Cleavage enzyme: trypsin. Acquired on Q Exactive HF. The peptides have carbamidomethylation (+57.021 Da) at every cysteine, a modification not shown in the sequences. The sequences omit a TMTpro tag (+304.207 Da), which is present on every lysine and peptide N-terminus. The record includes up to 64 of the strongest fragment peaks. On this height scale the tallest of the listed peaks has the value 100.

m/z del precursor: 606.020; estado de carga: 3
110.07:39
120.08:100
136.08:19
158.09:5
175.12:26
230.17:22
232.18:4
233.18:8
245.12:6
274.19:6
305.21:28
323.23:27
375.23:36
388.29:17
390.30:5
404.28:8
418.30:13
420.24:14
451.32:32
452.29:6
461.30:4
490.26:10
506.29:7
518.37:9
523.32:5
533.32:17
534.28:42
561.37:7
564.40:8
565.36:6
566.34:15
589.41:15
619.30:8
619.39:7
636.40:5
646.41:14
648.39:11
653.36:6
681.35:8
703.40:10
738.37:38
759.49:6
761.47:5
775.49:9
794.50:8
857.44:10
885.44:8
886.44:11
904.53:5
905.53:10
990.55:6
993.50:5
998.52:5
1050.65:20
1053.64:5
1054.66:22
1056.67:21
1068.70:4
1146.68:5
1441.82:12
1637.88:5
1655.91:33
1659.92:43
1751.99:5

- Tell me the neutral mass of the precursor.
  It is 1815.038 Da, since (m/z − 1.00728) × 3 gives that value.

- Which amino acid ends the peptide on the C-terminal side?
  Arginine, symbol R.

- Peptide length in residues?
  It has 10 residues.

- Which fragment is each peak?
  120.08 Imm-F; 158.09 y1-NH3; 175.12 y1; 245.12 y2-NH3; 305.21 intact tag; 375.23 y3; 452.29 b1; 490.26 y4; 523.32 b2; 619.30 y5; 636.40 b3; 1068.70 b4; 1441.82 b7

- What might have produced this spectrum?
  FALKEEDISR [0.99]

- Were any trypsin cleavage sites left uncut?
  Missed sites: 1, after K4.

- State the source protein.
  Mitochondrial fission regulator 1-like (Mtfr1l, Q5XII9), residues 277 to 286.

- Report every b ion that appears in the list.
  b1, b2, b3, b4 and b7.